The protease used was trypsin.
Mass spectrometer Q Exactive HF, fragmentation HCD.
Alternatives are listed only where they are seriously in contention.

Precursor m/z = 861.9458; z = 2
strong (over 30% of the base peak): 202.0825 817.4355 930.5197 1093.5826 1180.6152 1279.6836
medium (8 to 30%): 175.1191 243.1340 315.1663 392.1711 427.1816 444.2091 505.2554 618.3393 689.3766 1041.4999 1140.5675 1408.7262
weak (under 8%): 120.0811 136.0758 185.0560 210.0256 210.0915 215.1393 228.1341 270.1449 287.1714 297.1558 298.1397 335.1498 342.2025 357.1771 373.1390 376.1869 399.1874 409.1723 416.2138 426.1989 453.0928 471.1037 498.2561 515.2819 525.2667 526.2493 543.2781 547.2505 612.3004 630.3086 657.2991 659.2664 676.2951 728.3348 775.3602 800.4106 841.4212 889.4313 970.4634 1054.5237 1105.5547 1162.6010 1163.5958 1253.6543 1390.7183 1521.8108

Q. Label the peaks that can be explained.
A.
| m/z | ion |
|---|---|
| 136.0758 | immonium Y |
| 175.1191 | y1 |
| 185.0560 | b2-NH3 |
| 202.0825 | b2 |
| 215.1393 | int LE-CO |
| 228.1341 | int NL |
| 243.1340 | int LE |
| 287.1714 | a3 |
| 297.1558 | b3-H2O |
| 298.1397 | b3-NH3 |
| 315.1663 | b3 |
| 335.1498 | y2 |
| 342.2025 | int LEV |
| 357.1771 | int NLE |
| 392.1711 | y3 |
| 416.2138 | a4 |
| 426.1989 | b4-H2O |
| 427.1816 | b4-NH3 |
| 444.2091 | b4 |
| 505.2554 | y4 |
| 515.2819 | a5 |
| 525.2667 | b5-H2O |
| 526.2493 | b5-NH3 |
| 543.2781 | b5 |
| 612.3004 | b6-H2O |
| 618.3393 | y5 |
| 630.3086 | b6 |
| 689.3766 | y6 |
| 775.3602 | b7-H2O |
| 800.4106 | y7-NH3 |
| 817.4355 | y7 |
| 889.4313 | b8-NH3 |
| 930.5197 | y8 |
| 1093.5826 | y9 |
| 1105.5547 | b10 |
| 1162.6010 | y10-H2O |
| 1163.5958 | y10-NH3 |
| 1180.6152 | y10 |
| 1279.6836 | y11 |
| 1390.7183 | y12-H2O |
| 1408.7262 | y12 |
| 1521.8108 | y13 |

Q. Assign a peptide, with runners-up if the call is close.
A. SNLEVSYLQAILGC(cam)R, very strong, 99%

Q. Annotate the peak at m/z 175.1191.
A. The annotation at m/z 175.1191 is y1, which stands for the last residue (R), charge 1+.

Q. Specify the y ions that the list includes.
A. y1, y2, y3, y4, y5, y6, y7, y8, y9, y10, y11, y12 and y13.